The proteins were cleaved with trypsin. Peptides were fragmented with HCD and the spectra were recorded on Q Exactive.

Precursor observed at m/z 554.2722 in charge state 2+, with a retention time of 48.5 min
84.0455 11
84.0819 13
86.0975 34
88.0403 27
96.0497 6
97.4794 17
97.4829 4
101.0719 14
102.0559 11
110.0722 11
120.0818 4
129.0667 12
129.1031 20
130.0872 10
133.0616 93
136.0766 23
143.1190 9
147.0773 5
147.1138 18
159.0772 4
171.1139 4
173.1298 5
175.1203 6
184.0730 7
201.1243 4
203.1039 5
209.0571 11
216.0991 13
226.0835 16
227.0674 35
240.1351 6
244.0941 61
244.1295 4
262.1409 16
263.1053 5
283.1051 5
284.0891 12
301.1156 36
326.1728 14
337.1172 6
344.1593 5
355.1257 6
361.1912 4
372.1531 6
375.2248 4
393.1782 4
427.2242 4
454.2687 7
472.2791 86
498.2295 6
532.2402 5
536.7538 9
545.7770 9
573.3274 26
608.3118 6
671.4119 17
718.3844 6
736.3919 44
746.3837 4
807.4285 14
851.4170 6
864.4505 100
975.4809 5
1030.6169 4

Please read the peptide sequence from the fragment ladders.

The neutral mass is 1106.530 Da for the 2+ precursor at m/z 554.2722.

From a start of water plus a proton (19.018), the y ions read from the C-terminal end:
y1 147.1138: +128.0960 = K
y2 262.1409: +115.0271 = D
y3 375.2248: +113.0839 = L/I
y4 472.2791: +97.0543 = P
y5 573.3274: +101.0483 = T
y6 736.3919: +163.0645 = Y
y7 807.4285: +71.0366 = A
y8 864.4505: +57.0220 = G
The gap from the last y ion to the whole peptide (MH+) is 243.09, which corresponds to a gap, perhaps D + Q, or E + N, or G + W

b ions in order from the N-terminus, measured from a proton (1.007):
b2 244.0941: +243.0868 = a gap, perhaps D + Q, or E + N, or G + W
b3 301.1156: +57.0215 = G
b4 372.1531: +71.0375 = A

Reading, N- to C-terminus: <gap 243.0868>GAYTPLDK (unresolved stretches are given as masses). Any L could be I.

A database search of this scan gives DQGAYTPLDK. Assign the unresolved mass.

- DQ: calculated 243.086, observed 243.0868
Total: 1106.524 Da calculated, 1106.530 Da from the precursor.

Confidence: confident, 99%
Ion assignments:
147.1138,y1+
262.1409,y2+
375.2248,y3+
472.2791,y4+
573.3274,y5+
736.3919,y6+
807.4285,y7+
864.4505,y8+
244.0941,b2+
301.1156,b3+
372.1531,b4+
129.1031,y1-H2O+
130.0872,y1-NH3+
244.1295,y2-H2O+
454.2687,y4-H2O+
718.3844,y6-H2O+
975.4809,y9-NH3+
226.0835,b2-H2O+
227.0674,b2-NH3+
283.1051,b3-H2O+
284.0891,b3-NH3+
355.1257,b4-NH3+
88.0403,a1+
216.0991,a2+
344.1593,a4+
129.0667,internal-GA
326.1728,internal-PLD
393.1782,internal-GAYT
427.2242,internal-TPLD
84.0455,Q-NH3 immonium
84.0819,K-NH3 immonium
86.0975,L/I immonium
101.0719,Q immonium
136.0766,Y immonium